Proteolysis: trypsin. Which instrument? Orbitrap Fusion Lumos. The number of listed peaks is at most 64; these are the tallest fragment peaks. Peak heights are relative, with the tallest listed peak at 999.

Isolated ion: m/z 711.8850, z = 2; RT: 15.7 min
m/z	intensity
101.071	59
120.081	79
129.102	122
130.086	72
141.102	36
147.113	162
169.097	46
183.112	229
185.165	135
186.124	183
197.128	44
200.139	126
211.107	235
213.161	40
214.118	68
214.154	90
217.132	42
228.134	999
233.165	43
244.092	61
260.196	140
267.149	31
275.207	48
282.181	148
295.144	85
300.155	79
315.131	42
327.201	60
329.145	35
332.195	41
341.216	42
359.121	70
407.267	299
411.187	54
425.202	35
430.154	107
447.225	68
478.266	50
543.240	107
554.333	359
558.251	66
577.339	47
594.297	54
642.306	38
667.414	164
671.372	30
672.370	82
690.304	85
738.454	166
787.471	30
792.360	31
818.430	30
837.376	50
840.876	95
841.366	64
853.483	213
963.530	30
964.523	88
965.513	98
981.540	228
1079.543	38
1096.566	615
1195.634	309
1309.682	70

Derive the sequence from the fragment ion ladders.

Precursor m/z 711.8850, charge 2+, neutral mass 1421.755 Da.

y ladder, starting at 19.018 for water plus a proton, read from the C-terminus:
y1 147.113: +128.095 = K
y2 260.196: +113.083 = L/I
y3 407.267: +147.071 = F
y4 554.333: +147.066 = F
y5 667.414: +113.081 = L/I
y6 738.454: +71.040 = A
y7 853.483: +115.029 = D
y8 981.540: +128.057 = Q
y9 1096.566: +115.026 = D
y10 1195.634: +99.068 = V
y11 1309.682: +114.048 = N
Last y -> MH+ (whole peptide): 113.08 = L/I

The b-ion series, read from the N-terminus, with a start of 1.007 (one proton):
b2 228.134: +227.127 = maybe A + R, or L/I + N, or Q + V; order not shown
b3 327.201: +99.067 = V

The match is LNVDQDALFFLK (calculated mass 1421.755 Da). The steps do not tell L from I, so the letters chosen there are not shown by the ladders.

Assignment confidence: 99%
Peak assignments: {"b2": 228.134, "y9": 1096.566, "y4": 554.333, "y10": 1195.634, "y3": 407.267, "b2-17": 211.107, "y8": 981.540, "y7": 853.483, "int NV-28": 186.124, "y6": 738.454, "y5": 667.414, "y1": 147.113, "y2": 260.196, "a2": 200.139, "y1-18": 129.102, "int DQDA": 430.154, "int FF": 295.144, "int DAL": 300.155, "imm F": 120.081, "y1-17": 130.086, "int DQD": 359.121, "y11": 1309.682, "int NV": 214.118, "int DALF": 447.225, "int DQ": 244.092, "b3": 327.201, "imm Q": 101.071, "int QDA": 315.131, "int ALF": 332.195, "y9-17": 1079.543, "b4-17": 425.202, "int NVD": 329.145, "int FF-28": 267.149, "y8-18": 963.530}